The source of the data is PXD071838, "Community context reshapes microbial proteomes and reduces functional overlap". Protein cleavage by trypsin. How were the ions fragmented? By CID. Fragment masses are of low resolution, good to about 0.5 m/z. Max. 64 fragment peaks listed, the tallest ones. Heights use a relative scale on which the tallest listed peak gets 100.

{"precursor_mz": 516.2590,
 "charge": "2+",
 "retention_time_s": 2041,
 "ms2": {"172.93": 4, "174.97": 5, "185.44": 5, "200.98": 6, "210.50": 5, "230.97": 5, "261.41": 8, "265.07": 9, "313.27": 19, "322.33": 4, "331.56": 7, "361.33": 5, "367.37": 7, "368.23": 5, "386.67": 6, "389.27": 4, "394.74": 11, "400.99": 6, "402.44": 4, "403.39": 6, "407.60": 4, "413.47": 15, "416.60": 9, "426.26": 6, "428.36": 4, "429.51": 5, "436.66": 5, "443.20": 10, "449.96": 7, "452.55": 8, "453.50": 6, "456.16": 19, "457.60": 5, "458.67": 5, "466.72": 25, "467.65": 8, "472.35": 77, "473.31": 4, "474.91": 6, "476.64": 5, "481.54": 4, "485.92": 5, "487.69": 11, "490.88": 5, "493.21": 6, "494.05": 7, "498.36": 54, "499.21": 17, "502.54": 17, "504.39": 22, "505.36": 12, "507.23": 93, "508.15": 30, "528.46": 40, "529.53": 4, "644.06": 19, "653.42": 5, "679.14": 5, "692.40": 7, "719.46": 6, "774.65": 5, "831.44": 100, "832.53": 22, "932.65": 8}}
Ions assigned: y3+ at 261.41, y6+ at 528.46, y6++ at 265.07, y8+ at 774.65, y9+ at 831.44, y9++ at 416.60, y10+ at 932.65, b4+ at 389.27, b5+ at 504.39, y7-H2O++ at 313.27, a4+ at 361.33, precursor-H2O++ at 507.23, y6+ isotope at 529.53, y9+ isotope at 832.53
Match: VTGMDPIGGGK (high, 85%)
Modifications: none
Molecular formula: C43H74N12O15S
Precursor error: -8.0 ppm
Matched intensity: 40%
Bond coverage: 6 of 10
Protein: Elongation factor G (SAMN02745229_02341, A0A1M5ZJ88)
Residues: 624-634
Observed mass: 1030.503 Da
Order not fixed by the main ion series: P6-G8, G9-K11